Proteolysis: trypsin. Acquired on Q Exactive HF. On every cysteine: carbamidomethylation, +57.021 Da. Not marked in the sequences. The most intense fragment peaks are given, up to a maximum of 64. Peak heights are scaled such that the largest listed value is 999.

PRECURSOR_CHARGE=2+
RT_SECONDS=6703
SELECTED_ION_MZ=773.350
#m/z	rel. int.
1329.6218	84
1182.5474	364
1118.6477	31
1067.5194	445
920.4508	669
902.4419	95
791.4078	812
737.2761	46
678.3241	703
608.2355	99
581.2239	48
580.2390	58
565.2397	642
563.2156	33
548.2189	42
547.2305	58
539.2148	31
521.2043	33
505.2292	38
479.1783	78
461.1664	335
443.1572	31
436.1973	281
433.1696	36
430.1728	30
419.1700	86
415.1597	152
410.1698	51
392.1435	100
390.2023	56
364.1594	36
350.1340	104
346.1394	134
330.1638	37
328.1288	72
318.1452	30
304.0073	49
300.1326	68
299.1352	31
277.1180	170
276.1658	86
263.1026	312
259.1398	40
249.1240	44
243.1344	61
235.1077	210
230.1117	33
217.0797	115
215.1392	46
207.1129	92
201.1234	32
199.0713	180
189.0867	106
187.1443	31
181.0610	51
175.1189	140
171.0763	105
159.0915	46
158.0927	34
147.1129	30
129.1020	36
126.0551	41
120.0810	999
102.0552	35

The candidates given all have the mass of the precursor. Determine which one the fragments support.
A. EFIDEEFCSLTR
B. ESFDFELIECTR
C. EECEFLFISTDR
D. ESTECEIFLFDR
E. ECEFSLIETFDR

Option B. How many b and y ions does each candidate match? 5 for A, 12 for B, 1 for C, 3 for D and 1 for E.

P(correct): 99%
Identified fragments: 102.0552 [a1]; 120.0810 [F immonium]; 158.0927 [y1-NH3]; 175.1189 [y1]; 189.0867 [a2]; 199.0713 [b2-H2O]; 207.1129 [SF-CO internal]; 215.1392 [EL-CO internal]; 217.0797 [b2]; 235.1077 [SF internal]; 243.1344 [EL internal]; 249.1240 [FE-CO internal]; 259.1398 [y2-NH3]; 263.1026 [FD internal]; 276.1658 [y2]; 277.1180 [FE internal]; 346.1394 [b3-H2O]; 350.1340 [SFD internal]; 390.2023 [FEL internal]; 392.1435 [DFE internal]; 410.1698 [FDF internal]; 419.1700 [y3-NH3]; 436.1973 [y3]; 461.1664 [b4-H2O]; 479.1783 [b4]; 505.2292 [DFEL internal]; 539.2148 [FDFE internal]; 547.2305 [y4-H2O]; 548.2189 [y4-NH3]; 565.2397 [y4]; 608.2355 [b5-H2O]; 678.3241 [y5]; 737.2761 [b6-H2O]; 791.4078 [y6]; 902.4419 [y7-H2O]; 920.4508 [y7]; 1067.5194 [y8]; 1182.5474 [y9]; 1329.6218 [y10]